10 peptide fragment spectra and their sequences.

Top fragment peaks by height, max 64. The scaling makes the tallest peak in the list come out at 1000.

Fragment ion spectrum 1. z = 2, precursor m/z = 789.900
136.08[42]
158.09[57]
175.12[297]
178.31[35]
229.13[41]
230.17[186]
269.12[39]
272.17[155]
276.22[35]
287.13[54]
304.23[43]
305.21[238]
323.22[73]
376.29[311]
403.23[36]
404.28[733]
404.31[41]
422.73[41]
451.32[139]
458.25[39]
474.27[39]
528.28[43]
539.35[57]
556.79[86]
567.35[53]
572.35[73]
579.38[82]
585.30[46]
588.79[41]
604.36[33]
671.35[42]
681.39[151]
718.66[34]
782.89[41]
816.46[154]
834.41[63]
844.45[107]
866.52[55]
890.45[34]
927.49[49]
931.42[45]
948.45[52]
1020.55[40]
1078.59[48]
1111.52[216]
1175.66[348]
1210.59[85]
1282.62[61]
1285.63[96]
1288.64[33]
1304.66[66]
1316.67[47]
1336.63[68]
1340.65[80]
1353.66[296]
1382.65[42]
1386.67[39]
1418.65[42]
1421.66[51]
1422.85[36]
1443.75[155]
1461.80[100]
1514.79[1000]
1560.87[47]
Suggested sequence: [TMTpro]-VYNYM[Oxidation]NAVER
Reliability: 0.99
Could also be: none found
Explained intensity: 40%
Cleavages seen: 7 of 9
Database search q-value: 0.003
Ion assignments:
- y1, 175.12
- y3, 403.23
- y4, 474.27
- b1, 404.28
- b2, 567.35
- b3, 681.39
- b4, 844.45
- y1-NH3, 158.09
- y2-NH3, 287.13
- y6-CH4SO, 671.35
- y7-CH4SO, 834.41
- y8-CH4SO, 948.45
- y9-CH4SO, 1111.52
- b5-CH4SO, 927.49
- b9-H2O, 1386.67
- a1, 376.29
- a2, 539.35
- a4, 816.46
- immonium Y, 136.08
- intact tag, 305.21

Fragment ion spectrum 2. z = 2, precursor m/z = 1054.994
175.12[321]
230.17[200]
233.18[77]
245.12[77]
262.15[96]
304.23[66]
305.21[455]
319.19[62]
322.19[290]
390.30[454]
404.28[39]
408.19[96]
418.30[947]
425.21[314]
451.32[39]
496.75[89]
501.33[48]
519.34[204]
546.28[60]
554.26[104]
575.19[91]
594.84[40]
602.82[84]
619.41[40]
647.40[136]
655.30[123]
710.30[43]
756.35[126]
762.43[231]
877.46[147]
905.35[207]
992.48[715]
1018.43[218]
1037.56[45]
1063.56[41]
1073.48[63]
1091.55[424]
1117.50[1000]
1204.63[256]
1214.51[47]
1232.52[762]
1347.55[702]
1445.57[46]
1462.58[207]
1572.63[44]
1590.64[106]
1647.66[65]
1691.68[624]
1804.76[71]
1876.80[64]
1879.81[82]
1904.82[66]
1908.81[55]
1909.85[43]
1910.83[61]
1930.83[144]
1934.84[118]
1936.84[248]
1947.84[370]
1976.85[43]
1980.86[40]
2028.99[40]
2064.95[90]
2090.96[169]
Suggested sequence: [+304.2071]-ITQDDDVIC[+45.9877]TTEYSR
Reliability: 0.90
Could also be: none found
Ion assignments:
- y1, 175.12
- y2, 262.15
- y3, 425.21
- y4, 554.26
- y5, 655.30
- y6, 756.35
- y7, 905.35
- y8, 1018.43
- y9, 1117.50
- y10, 1232.52
- y11, 1347.55
- y12, 1462.58
- y13, 1590.64
- y14, 1691.68
- b1, 418.30
- b2, 519.34
- b3, 647.40
- b4, 762.43
- b5, 877.46
- b6, 992.48
- b7, 1091.55
- b8, 1204.63
- y2-NH3, 245.12
- y3-NH3, 408.19
- y10-H2O, 1214.51
- y13-H2O, 1572.63
- b2-H2O, 501.33
- a1, 390.30
- a3, 619.41
- a7, 1063.56
- intact tag, 305.21

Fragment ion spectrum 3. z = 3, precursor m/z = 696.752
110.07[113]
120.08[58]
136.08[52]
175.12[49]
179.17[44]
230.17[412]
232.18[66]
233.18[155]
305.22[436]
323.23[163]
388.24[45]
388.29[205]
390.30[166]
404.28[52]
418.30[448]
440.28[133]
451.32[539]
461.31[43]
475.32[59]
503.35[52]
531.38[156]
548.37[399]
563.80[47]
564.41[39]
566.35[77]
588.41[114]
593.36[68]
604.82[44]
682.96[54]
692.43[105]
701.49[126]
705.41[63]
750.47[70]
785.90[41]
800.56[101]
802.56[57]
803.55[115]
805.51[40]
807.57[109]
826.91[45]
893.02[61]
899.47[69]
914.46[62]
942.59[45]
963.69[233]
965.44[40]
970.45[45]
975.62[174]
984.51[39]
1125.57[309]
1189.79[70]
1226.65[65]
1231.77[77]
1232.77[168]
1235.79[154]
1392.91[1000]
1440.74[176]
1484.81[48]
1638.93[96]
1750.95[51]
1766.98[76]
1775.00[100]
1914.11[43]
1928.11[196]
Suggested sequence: [+304.2071]-LLK[+304.2071]PEC[+45.9877]ALDK[+304.2071]
Reliability: 0.90
Could also be: none found
Ion assignments:
- y1, 451.32
- y2, 566.35
- y4, 750.47
- y5, 899.47
- y7, 1125.57
- b1, 418.30
- b2, 531.38
- b3, 963.69
- b5, 1189.79
- b7²⁺, 705.41
- a1, 390.30
- intact tag, 305.22

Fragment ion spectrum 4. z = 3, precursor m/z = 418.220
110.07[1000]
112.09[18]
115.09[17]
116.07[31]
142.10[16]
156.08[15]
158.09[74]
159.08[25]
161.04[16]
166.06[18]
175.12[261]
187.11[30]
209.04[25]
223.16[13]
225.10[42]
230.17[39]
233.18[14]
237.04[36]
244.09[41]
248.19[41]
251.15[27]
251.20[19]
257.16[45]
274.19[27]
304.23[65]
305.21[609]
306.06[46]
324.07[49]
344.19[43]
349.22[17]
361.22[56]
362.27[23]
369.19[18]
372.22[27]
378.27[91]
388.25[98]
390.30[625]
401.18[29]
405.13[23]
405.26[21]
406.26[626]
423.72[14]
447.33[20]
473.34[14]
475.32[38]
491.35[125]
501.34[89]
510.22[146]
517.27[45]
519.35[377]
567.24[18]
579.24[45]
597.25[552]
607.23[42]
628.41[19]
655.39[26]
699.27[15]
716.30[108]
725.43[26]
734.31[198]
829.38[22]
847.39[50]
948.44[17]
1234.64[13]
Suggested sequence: [+304.2071]-TLHSC[+45.9877]SVR
Reliability: 0.90
Could also be: none found
Ion assignments:
- y1, 175.12
- y2, 274.19
- y3, 361.22
- y4, 510.22
- y5, 597.25
- y6, 734.31
- y7, 847.39
- b1, 406.26
- b2, 519.35
- b4²⁺, 372.22
- y1-NH3, 158.09
- y2-NH3, 257.16
- y3-NH3, 344.19
- y5-H2O, 579.24
- y6-H2O, 716.30
- y7-H2O, 829.38
- b2-H2O, 501.34
- b4-H2O, 725.43
- a1, 378.27
- a2, 491.35
- a3, 628.41
- SV internal, 187.11
- SC[+45.9877]-CO internal, 209.04
- LH-CO internal, 223.16
- HS internal, 225.10
- SC[+45.9877] internal, 237.04
- LH internal, 251.15
- SC[+45.9877]S-H2O internal, 306.06
- SC[+45.9877]S internal, 324.07
- immonium H, 110.07
- immonium R-NH3, 112.09
- intact tag, 305.21

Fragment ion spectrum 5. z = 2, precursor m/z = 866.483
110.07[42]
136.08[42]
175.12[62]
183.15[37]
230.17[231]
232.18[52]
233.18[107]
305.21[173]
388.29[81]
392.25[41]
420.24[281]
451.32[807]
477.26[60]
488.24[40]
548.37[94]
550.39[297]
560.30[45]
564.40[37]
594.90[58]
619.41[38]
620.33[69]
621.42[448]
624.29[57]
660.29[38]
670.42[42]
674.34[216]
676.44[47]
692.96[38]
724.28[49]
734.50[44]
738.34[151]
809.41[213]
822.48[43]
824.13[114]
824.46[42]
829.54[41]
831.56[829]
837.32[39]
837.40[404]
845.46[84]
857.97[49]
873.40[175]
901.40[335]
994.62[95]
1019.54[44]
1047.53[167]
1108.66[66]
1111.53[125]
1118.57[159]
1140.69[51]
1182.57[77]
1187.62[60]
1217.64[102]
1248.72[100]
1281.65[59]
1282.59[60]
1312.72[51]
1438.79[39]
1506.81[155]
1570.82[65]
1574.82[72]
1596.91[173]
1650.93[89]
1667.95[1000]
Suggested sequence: [TMTpro]-DGM[Oxidation]NYPIAVK[TMTpro]
Reliability: 0.99
Could also be: none found
Explained intensity: 61%
Cleavages seen: 9 of 9
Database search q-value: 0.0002
Ion assignments:
- y1, 451.32
- y2, 550.39
- y3, 621.42
- y4, 734.50
- y5, 831.56
- y6, 994.62
- y7, 1108.66
- y9, 1312.72
- b1, 420.24
- b2, 477.26
- b3, 624.29
- b4, 738.34
- b5, 901.40
- b7, 1111.53
- b8, 1182.57
- b9, 1281.65
- y9-CH4SO, 1248.72
- b3-CH4SO, 560.30
- b4-CH4SO, 674.34
- b5-CH4SO, 837.40
- b7-CH4SO, 1047.53
- b8-CH4SO, 1118.57
- b9-CH4SO, 1217.64
- a1, 392.25
- a5, 873.40
- precursor-NH3²⁺, 857.97
- NYPI internal, 488.24
- immonium Y, 136.08
- intact tag, 305.21

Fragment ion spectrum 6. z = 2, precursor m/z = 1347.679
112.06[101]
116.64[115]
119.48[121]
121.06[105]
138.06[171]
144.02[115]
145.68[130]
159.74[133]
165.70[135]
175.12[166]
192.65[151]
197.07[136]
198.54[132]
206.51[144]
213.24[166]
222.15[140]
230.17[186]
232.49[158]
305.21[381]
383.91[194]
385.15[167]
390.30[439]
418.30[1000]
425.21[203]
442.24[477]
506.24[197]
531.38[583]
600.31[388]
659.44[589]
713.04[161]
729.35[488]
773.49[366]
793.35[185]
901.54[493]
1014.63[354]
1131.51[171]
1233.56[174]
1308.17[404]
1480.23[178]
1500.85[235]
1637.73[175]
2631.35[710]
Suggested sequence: [TMTpro]-LLQNQIQQQTWTDEGTPSM[Oxidation]R
Reliability: 0.90
Could also be: none found
Explained intensity: 56%
Cleavages seen: 9 of 19
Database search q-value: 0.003
Ion assignments:
- y1, 175.12
- y4, 506.24
- y7, 793.35
- b1, 418.30
- b2, 531.38
- b3, 659.44
- b4, 773.49
- b5, 901.54
- b6, 1014.63
- y4-CH4SO, 442.24
- y6-CH4SO, 600.31
- y7-CH4SO, 729.35
- y10-CH4SO, 1131.51
- a1, 390.30
- intact tag, 305.21

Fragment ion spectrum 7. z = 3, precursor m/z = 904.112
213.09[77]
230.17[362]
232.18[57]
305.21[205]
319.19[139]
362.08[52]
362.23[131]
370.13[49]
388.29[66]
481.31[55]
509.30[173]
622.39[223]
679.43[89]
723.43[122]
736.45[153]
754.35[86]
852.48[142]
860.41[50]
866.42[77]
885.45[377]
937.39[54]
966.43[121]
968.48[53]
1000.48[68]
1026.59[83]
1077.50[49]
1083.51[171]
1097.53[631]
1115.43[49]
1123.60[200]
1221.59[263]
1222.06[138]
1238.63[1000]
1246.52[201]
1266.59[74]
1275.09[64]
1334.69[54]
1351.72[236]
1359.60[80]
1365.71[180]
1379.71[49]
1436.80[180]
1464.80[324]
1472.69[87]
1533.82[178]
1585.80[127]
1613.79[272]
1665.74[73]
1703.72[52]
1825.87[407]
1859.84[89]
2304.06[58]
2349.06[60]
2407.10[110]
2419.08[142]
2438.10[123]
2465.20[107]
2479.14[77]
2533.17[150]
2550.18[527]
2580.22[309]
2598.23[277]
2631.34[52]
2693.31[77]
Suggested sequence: [+304.2071]-GFLTERDDILC[+45.9877]PDC[+45.9877]GK[+304.2071]DI
Reliability: 0.90
Could also be: none found
Ion assignments:
- y3, 679.43
- y4, 736.45
- y5, 885.45
- y6, 1000.48
- y7, 1097.53
- y8, 1246.52
- y9, 1359.60
- y10, 1472.69
- b1, 362.23
- b2, 509.30
- b3, 622.39
- b4, 723.43
- b5, 852.48
- b7, 1123.60
- b8, 1238.63
- b9, 1351.72
- b10, 1464.80
- b11, 1613.79
- b13, 1825.87
- b8-NH3, 1221.59
- b9-NH3, 1334.69
- a2, 481.31
- a10, 1436.80
- a11, 1585.80
- PD internal, 213.09
- C[+45.9877]PD internal, 362.08
- DC[+45.9877]GK[+304.2071] internal, 754.35
- PDC[+45.9877]GK[+304.2071]D internal, 966.43
- intact tag, 305.21

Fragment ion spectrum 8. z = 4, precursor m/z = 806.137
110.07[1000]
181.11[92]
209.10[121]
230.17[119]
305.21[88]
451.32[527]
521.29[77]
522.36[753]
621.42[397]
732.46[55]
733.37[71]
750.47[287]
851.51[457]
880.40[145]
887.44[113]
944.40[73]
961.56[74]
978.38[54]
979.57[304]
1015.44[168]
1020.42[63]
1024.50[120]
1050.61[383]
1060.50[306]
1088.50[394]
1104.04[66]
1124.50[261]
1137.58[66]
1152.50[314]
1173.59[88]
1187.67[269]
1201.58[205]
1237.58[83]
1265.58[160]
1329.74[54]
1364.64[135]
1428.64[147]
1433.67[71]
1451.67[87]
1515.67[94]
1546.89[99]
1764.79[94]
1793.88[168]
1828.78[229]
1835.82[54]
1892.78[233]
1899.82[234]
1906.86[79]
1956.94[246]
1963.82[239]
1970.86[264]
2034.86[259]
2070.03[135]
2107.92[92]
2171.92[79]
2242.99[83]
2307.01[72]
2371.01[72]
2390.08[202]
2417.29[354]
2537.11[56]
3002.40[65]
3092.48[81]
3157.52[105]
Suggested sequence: [+304.2071]-SEM[+15.9949]EM[+15.9949]AHLYSLC[+45.9877]DAAHAQTEVAK[+304.2071]
Reliability: 0.90
Could also be: none found
Ion assignments:
- y1, 451.32
- y2, 522.36
- y3, 621.42
- y4, 750.47
- y5, 851.51
- y6, 979.57
- y7, 1050.61
- y8, 1187.67
- y10, 1329.74
- y14, 1793.88
- y15, 1956.94
- y16, 2070.03
- y17²⁺, 1104.04
- b2, 521.29
- b5, 944.40
- b6, 1015.44
- b7, 1152.50
- b8, 1265.58
- b9, 1428.64
- b10, 1515.67
- b13, 1892.78
- b14, 1963.82
- b15, 2034.86
- b16, 2171.92
- b18, 2371.01
- y4-H2O, 732.46
- y6-H2O, 961.56
- b4-CH4SO, 733.37
- b5-CH4SO, 880.40
- b7-CH4SO, 1088.50
- b8-CH4SO, 1201.58
- b9-CH4SO, 1364.64
- b10-CH4SO, 1451.67
- b13-CH4SO, 1828.78
- b14-CH4SO, 1899.82
- b15-CH4SO, 1970.86
- b16-CH4SO, 2107.92
- b18-CH4SO, 2307.01
- b20-CH4SO, 2537.11
- a7, 1124.50
- a8, 1237.58
- AH-CO internal, 181.11
- AH internal, 209.10
- immonium H, 110.07
- intact tag, 305.21

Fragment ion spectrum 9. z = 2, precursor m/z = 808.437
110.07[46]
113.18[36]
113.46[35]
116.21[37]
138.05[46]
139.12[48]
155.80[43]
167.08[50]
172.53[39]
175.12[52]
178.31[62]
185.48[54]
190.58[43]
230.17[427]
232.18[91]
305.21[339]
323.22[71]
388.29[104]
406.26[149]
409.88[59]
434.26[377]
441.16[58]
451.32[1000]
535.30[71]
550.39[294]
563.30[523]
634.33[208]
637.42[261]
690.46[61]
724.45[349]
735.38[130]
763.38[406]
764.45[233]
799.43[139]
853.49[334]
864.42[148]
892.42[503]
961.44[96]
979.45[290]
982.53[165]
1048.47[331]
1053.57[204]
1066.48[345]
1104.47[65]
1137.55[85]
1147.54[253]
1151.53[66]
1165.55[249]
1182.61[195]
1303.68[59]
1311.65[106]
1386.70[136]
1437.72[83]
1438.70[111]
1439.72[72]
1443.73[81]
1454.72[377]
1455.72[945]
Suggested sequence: [TMTpro]-EEAEESSVK[TMTpro]
Reliability: 0.99
Could also be: none found
Explained intensity: 65%
Cleavages seen: 8 of 8
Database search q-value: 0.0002
Ion assignments:
- y1, 451.32
- y2, 550.39
- y3, 637.42
- y4, 724.45
- y5, 853.49
- y6, 982.53
- y7, 1053.57
- y8, 1182.61
- b1, 434.26
- b2, 563.30
- b3, 634.33
- b4, 763.38
- b5, 892.42
- b6, 979.45
- b7, 1066.48
- b8, 1165.55
- b6-H2O, 961.44
- b7-H2O, 1048.47
- b8-H2O, 1147.54
- a1, 406.26
- a2, 535.30
- a4, 735.38
- a5, 864.42
- precursor-H2O²⁺, 799.43
- intact tag, 305.21

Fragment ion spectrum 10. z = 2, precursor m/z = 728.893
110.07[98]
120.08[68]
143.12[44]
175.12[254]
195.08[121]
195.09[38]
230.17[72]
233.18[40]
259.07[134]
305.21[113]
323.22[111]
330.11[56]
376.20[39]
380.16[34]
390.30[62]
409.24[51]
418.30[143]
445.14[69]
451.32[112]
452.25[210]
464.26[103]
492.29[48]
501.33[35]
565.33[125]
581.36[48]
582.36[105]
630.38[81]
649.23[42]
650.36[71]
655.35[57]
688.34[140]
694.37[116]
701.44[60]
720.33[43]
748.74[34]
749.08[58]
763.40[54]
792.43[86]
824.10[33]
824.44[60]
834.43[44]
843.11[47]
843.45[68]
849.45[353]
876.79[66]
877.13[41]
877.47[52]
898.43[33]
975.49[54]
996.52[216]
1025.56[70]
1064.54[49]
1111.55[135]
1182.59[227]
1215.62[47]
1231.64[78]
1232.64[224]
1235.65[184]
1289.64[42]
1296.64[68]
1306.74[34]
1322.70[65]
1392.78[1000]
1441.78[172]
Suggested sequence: [TMTpro]-LM[Oxidation]EGLEAFAR
Reliability: 0.90
Could also be: none found
Explained intensity: 19%
Cleavages seen: 5 of 9
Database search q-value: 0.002
Ion assignments:
- y1, 175.12
- y4, 464.26
- y7, 763.40
- b1, 418.30
- b2, 565.33
- b3, 694.37
- y3-NH3, 376.20
- y9-CH4SO, 975.49
- b2-CH4SO, 501.33
- b3-CH4SO, 630.38
- a1, 390.30
- immonium F, 120.08
- intact tag, 305.21

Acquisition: The sample under study is from Mus musculus. Peptides were produced with trypsin as the protease. The instrument used was Orbitrap Fusion Lumos.